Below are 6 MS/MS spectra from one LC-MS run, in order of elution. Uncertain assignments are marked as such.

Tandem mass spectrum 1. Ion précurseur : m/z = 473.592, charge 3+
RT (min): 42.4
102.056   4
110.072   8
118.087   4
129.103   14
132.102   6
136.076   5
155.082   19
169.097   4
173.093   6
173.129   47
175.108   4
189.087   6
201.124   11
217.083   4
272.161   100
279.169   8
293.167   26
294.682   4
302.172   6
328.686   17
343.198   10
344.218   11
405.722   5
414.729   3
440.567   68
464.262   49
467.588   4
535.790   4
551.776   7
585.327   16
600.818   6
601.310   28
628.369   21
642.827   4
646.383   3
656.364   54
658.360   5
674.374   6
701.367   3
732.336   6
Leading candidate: SLMERDRRISGV [65%]
Labelled peaks: [(102.056, "imm E"), (118.087, "y1"), (173.129, "a2"), (175.108, "y2"), (201.124, "b2"), (344.218, "y6 2+"), (467.588, "precursor-H2O 3+"), (535.790, "y9-NH3 2+"), (600.818, "y10-H2O 2+"), (601.310, "y10-NH3 2+"), (642.827, "b11-NH3 2+"), (732.336, "b6")]

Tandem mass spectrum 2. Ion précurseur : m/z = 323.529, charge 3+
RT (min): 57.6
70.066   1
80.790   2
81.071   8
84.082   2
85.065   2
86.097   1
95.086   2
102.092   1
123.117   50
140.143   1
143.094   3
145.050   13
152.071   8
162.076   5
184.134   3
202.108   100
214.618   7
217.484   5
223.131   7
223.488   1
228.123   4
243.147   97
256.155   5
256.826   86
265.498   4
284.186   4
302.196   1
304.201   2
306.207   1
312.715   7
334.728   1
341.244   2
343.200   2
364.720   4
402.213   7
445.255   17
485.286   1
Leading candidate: not identified

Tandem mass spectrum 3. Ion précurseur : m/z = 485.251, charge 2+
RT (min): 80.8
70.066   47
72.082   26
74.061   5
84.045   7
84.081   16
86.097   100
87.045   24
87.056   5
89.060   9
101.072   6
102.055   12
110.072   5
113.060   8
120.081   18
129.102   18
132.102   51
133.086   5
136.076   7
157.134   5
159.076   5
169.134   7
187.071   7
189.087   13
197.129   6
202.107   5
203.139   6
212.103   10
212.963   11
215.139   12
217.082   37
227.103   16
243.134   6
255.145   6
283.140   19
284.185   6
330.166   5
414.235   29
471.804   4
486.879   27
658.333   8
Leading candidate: SELPEPGGAL [85%]
Share of listed intensity explained: 60%
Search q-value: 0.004
Protein: Transmembrane protein 64 (TMEM64, Q6YI46)
Labelled peaks: [(70.066, "imm P"), (84.045, "imm E-H2O"), (86.097, "imm L/I"), (102.055, "imm E"), (132.102, "y1"), (189.087, "a2"), (203.139, "y2"), (212.103, "int. PGG"), (215.139, "int. EL-CO"), (217.082, "b2"), (227.103, "int. PE"), (243.134, "int. EL"), (283.140, "int. PGGA"), (330.166, "b3"), (414.235, "y5")]

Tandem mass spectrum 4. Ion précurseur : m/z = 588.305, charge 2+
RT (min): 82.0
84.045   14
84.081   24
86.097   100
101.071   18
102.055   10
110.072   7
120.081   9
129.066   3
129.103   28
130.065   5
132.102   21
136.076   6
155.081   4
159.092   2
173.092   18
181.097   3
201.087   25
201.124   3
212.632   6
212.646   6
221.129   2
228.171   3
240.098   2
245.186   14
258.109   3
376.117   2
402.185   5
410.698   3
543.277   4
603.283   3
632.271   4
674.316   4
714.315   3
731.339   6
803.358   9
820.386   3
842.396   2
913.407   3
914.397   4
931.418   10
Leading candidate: AEVKDMEQLL [95%]
Share of listed intensity explained: 73%
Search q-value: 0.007
Labelled peaks: [(84.045, "imm E-H2O"), (84.081, "imm K-NH3"), (86.097, "imm L/I"), (101.071, "imm Q"), (102.055, "imm E"), (132.102, "y1"), (173.092, "a2"), (201.087, "b2"), (228.171, "int. VK"), (240.098, "int. EQ-H2O"), (245.186, "y2"), (258.109, "int. EQ"), (376.117, "int. DME"), (402.185, "b7 2+"), (543.277, "b5"), (674.316, "b6"), (803.358, "b7"), (913.407, "b8-H2O"), (914.397, "b8-NH3"), (931.418, "b8")]

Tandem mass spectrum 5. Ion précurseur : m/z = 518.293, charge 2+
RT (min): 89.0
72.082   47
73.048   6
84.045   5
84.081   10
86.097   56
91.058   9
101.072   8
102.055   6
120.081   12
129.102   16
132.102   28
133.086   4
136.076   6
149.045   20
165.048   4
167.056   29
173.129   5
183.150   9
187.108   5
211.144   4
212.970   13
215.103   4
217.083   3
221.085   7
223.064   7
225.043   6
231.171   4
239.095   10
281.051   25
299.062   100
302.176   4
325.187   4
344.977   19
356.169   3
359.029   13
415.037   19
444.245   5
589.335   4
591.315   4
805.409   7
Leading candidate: SEKVFVDVL [85%]
Share of listed intensity explained: 34%
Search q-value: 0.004
Protein: FYVE, RhoGEF and PH domain-containing protein 6 (FGD6, Q6ZV73)
Labelled peaks: [(72.082, "imm V"), (84.045, "imm E-H2O"), (84.081, "imm K-NH3"), (86.097, "imm L/I"), (102.055, "imm E"), (120.081, "imm F"), (132.102, "y1"), (217.083, "b2"), (231.171, "y2"), (444.245, "b4"), (591.315, "b5"), (805.409, "b7")]

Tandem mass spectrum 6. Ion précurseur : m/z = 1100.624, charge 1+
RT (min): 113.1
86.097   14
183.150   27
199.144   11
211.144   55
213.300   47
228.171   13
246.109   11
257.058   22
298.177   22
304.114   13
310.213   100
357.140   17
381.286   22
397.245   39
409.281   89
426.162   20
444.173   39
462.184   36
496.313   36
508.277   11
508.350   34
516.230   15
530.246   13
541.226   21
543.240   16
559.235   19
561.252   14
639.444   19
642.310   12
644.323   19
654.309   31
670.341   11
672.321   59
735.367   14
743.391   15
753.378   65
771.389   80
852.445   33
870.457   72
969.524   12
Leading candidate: TGSESPIVVVL [99%]
Share of listed intensity explained: 77%
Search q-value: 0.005
Labelled peaks: [(86.097, "imm L/I"), (183.150, "int. PI-CO"), (199.144, "int. VV"), (211.144, "int. PI"), (246.109, "b3"), (298.177, "int. SPI"), (304.114, "int. SES"), (310.213, "int. PIV"), (397.245, "int. SPIV"), (409.281, "int. PIVV"), (444.173, "b5-H2O"), (462.184, "b5"), (508.350, "int. PIVVV"), (541.226, "b6-H2O"), (559.235, "b6"), (639.444, "y6"), (644.323, "a7"), (654.309, "b7-H2O"), (672.321, "b7"), (743.391, "a8"), (753.378, "b8-H2O"), (771.389, "b8"), (852.445, "b9-H2O"), (870.457, "b9"), (969.524, "b10")]

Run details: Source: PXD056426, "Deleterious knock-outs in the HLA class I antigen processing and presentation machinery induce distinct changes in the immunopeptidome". The origin of the sample is Homo sapiens. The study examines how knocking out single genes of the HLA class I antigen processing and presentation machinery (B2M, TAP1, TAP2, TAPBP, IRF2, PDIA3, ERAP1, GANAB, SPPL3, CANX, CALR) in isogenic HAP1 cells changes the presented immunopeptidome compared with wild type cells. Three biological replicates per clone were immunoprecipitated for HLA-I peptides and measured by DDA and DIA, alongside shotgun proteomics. Recorded for this sample: strain: HAP1; material: cultured cells; extract: HLA class I immunopeptides (W6/32 immunoprecipitation). Protease: none. These are HCD spectra acquired on Q Exactive HF.